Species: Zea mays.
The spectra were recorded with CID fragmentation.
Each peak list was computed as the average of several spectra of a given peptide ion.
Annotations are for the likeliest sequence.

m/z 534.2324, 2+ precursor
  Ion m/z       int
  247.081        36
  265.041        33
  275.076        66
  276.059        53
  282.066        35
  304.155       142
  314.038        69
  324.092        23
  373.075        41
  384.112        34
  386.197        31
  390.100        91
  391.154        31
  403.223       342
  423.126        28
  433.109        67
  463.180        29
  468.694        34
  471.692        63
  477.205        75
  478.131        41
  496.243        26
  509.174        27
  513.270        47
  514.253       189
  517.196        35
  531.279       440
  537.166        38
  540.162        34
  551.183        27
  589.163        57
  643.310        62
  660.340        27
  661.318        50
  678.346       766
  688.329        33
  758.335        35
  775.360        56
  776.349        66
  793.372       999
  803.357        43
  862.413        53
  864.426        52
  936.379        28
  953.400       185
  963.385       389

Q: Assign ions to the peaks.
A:
y_2 +ER 304.155
y_3 +V 403.223
y_4 +Q 531.279
y_5 +F 678.346
y_6 +D 793.372
y_7 +C(+57.02) 953.400
y_7^2 477.205
b_2 +NC(+57.02) 275.076
b_3 +D 390.100
b_4 +F 537.166
y_3-17 386.197
y_4-18 513.270
y_4-17 514.253
y_5-18 660.340
y_5-17 661.318
y_6-18 775.360
y_6-17 776.349
y_7-17 936.379
y_7-17^2 468.694
b_3-17 373.075
a_2 247.081
a_4 509.174
int(C(+57.02)D) 276.059
int(DFQ) 391.154
int(C(+57.02)DF) 423.126
int(C(+57.02)DFQ) 551.183

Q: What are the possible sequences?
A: NC(+57.02)DFQVER - 99%

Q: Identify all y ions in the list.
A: y2, y3, y4, y5, y6 and y7.